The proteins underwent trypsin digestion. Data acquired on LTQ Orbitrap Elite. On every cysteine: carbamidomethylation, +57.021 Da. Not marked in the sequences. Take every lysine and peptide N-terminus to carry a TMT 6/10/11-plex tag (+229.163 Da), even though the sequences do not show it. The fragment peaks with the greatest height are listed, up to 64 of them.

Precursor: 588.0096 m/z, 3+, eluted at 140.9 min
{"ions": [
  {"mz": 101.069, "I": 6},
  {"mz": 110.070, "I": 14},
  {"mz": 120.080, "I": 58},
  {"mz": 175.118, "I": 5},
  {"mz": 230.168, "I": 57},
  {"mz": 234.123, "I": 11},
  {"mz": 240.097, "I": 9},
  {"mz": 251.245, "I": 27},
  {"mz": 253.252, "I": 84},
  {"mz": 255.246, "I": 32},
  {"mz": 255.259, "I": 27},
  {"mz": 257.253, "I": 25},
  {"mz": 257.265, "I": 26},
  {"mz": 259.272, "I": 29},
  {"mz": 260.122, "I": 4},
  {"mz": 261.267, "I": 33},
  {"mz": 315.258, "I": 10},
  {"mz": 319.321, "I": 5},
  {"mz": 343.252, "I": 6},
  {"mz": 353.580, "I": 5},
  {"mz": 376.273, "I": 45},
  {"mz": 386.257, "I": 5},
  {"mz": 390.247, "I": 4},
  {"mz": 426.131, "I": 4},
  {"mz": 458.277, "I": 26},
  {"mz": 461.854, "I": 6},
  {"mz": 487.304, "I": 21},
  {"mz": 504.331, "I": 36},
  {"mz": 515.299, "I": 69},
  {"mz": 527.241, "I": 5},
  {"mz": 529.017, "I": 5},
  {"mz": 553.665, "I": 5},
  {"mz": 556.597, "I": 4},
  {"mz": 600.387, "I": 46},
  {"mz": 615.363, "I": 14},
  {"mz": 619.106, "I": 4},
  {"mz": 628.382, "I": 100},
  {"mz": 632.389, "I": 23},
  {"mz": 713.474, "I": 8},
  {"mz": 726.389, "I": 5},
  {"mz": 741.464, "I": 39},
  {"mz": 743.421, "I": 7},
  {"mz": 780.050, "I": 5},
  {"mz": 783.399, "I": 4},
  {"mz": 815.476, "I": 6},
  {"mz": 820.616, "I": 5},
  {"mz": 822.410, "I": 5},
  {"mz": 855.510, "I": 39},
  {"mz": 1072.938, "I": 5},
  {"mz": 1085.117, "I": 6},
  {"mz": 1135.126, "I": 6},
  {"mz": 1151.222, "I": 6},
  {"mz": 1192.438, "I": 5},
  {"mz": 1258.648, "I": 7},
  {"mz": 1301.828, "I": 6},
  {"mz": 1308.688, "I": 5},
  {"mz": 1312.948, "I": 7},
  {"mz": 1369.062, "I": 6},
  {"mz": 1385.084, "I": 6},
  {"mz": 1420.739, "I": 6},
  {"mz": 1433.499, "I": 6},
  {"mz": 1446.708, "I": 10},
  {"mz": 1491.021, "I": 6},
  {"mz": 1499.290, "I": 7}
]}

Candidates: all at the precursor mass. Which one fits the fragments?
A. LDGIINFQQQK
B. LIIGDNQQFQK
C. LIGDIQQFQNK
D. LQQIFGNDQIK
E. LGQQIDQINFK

Choice A, LDGIINFQQQK. b and y ions matched: 9 for A, 5 for B, 4 for C, 2 for D and 2 for E.

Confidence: high, 99%
Annotation: 376.27 y1 +K, 504.33 y2 +Q, 632.39 y3 +Q, 343.25 b1 +L, 458.28 b2 +D, 515.30 b3 +G, 628.38 b4 +I, 741.46 b5 +I, 855.51 b6 +N, 615.36 y3-NH3, 743.42 y4-NH3, 315.26 a1, 487.30 a3, 600.39 a4, 713.47 a5, 101.07 imm Q, 120.08 imm F, 230.17 tag ion